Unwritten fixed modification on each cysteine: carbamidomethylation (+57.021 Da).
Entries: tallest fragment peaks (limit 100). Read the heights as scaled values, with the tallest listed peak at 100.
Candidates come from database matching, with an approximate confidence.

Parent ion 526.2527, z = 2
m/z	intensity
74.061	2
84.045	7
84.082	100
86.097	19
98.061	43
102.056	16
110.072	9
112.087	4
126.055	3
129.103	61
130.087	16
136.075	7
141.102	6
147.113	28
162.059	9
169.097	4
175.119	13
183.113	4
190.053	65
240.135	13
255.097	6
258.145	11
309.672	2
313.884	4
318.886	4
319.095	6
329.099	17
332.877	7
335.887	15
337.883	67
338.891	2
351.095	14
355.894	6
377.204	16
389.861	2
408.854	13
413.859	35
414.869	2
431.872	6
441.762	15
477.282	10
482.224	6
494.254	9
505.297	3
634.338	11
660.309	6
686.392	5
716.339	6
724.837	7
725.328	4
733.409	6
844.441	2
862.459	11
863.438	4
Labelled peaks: y1 147.113, y3 377.204, y4 505.297, y5 634.338, y6 733.409, y7 862.459, b1 190.053, b2 319.095, y1-H2O 129.103, y1-NH3 130.087, y2-H2O 258.145, y7-H2O 844.441, b2-CH4SO 255.097, a1 162.059, precursor-CH4SO++ 494.254, imm(T) 74.061, imm(E-H2O) 84.045, imm(K-NH3) 84.082, imm(E) 102.056
Peptide: [+42.0106]-M[+15.9949]EVEKTEK [99%]
Mods: acetylation on the N-terminus and oxidation on M1; Formula: C43H74N10O18S; Precursor mass error: +0.5 ppm; Share of listed intensity explained: 50%; Backbone bonds with an ion: 6 of 7; Source protein: Protein NRT1/ PTR FAMILY 2.9 (NPF2.9, Q9M9V7); Position in protein: 1-8; Observed mass: 1050.491 Da

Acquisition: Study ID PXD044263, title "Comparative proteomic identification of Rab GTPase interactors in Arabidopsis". The biological source of the sample is Arabidopsis thaliana. Sample details: strain: Col-0; material: roots; treatment: naphthyl acetic acid; dose: 5 µM; time: 3 days after treatment (17 days growth); medium: 0.3x Murashige and Skoog, 1% sucrose, liquid; extract: anti-GFP co-immunoprecipitation of crosslinked microsomes. Protein digestion was performed with trypsin. Instrument | Q Exactive.